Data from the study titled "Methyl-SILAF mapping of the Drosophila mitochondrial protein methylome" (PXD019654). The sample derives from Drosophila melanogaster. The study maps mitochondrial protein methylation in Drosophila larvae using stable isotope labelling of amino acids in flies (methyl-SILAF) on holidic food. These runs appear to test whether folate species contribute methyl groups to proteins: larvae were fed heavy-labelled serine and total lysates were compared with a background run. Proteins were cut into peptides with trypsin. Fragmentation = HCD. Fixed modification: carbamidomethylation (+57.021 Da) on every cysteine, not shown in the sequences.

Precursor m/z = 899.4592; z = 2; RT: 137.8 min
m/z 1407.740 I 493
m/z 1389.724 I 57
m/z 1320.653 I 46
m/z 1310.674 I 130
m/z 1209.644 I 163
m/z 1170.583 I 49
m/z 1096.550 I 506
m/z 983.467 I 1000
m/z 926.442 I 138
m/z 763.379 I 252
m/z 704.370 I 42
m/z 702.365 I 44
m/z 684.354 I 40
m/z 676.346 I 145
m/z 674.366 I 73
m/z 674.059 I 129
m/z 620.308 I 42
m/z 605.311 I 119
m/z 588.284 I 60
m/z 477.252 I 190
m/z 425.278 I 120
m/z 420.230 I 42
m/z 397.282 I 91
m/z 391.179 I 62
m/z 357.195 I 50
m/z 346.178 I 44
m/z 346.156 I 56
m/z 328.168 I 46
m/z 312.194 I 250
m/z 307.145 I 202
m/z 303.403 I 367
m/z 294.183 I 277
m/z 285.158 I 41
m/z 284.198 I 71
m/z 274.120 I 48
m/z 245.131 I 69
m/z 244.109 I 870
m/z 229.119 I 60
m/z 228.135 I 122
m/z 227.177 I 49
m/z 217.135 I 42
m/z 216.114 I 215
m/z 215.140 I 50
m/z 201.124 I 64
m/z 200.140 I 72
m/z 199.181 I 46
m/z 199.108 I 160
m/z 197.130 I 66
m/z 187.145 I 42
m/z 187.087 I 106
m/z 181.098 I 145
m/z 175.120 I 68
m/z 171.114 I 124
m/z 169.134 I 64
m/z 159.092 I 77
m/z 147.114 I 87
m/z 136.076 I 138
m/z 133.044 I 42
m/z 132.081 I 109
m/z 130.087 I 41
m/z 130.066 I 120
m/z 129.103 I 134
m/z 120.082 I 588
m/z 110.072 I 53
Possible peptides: {"GWFPTLLGYSAQGLCK": 0.99}
Modifications: only the fixed ones; Molecular formula: C84H124N20O22S; Precursor mass error: +6.6 ppm; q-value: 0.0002; From protein: Phosphate carrier protein, mitochondrial (Mpcp2, Q9XZE4); Residues: 119-134; Taxon: Drosophila melanogaster; Precursor neutral mass: 1796.904 Da; Order not fixed by the main ion series: G1-W2
Interpreted peaks: y1 (147.114) | y2 (307.145) | y3 (420.230) | y4 (477.252) | y5 (605.311) | y6 (676.346) | y7 (763.379) | y8 (926.442) | y9 (983.467) | y10 (1096.550) | y11 (1209.644) | y12 (1310.674) | y13 (1407.740) | y13^2 (704.370) | b2 (244.109) | b3 (391.179) | b6 (702.365) | y1-H2O (129.103) | y1-NH3 (130.087) | y5-NH3 (588.284) | y13-H2O (1389.724) | b6-H2O (684.354) | a2 (216.114) | a6 (674.366) | int LG (171.114) | int PT-H2O (181.098) | int TL-CO (187.145) | int TL-H2O (197.130) | int PT (199.108) | int LL-CO (199.181) | int TL (215.140) | int FP-CO (217.135) | int LL (227.177) | int FP (245.131) | int LLG (284.198) | int PTL-H2O (294.183) | int PTL (312.194) | int FPT-H2O (328.168) | int FPT (346.178) | int PTLL (425.278) | F immonium (120.082) | C(cam) immonium (133.044) | Y immonium (136.076) | W immonium (159.092)